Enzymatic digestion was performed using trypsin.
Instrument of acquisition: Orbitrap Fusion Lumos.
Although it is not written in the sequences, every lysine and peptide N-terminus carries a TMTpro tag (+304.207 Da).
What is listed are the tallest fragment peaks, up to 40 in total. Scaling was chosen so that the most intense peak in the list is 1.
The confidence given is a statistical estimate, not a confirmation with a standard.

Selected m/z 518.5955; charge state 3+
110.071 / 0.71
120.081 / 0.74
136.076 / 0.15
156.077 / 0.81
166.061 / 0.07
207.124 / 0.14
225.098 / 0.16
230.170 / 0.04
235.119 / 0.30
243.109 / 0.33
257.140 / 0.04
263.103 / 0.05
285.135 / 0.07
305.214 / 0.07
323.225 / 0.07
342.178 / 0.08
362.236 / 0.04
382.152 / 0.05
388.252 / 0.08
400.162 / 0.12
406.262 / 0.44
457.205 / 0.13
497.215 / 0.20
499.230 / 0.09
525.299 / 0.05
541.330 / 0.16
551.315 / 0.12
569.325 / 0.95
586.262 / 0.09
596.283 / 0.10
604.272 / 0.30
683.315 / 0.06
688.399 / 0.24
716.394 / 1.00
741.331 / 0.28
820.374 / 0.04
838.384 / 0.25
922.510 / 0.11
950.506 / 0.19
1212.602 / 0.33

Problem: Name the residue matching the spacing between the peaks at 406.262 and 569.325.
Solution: Subtraction gives 163.063, which matches the residue mass of tyrosine (Y) (163.063).

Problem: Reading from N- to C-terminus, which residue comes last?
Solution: Histidine, written H.

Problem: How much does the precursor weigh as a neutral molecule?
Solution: 1552.765 Da, found by subtracting 1.00728 from the m/z and multiplying the difference by 3.

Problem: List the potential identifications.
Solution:
* TYFPHFDVSH (high)

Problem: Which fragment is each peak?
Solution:
ion	m/z
immonium H	110.071
immonium F	120.081
immonium Y	136.076
y(1)	156.077
internal PH-CO	207.124
y(2)-H2O	225.098
internal PH	235.119
y(2)	243.109
internal HF-CO	257.140
internal FD	263.103
internal HF	285.135
intact tag	305.214
y(3)	342.178
internal HFD	400.162
b(1)	406.262
y(4)	457.205
internal PHFD	497.215
internal HFDV	499.230
a(2)	541.330
b(2)-H2O	551.315
b(2)	569.325
y(5)-H2O	586.262
internal PHFDV	596.283
y(5)	604.272
internal PHFDVS	683.315
a(3)	688.399
b(3)	716.394
y(6)	741.331
y(7)-H2O	820.374
y(7)	838.384
a(5)	922.510
b(5)	950.506
b(7)	1212.602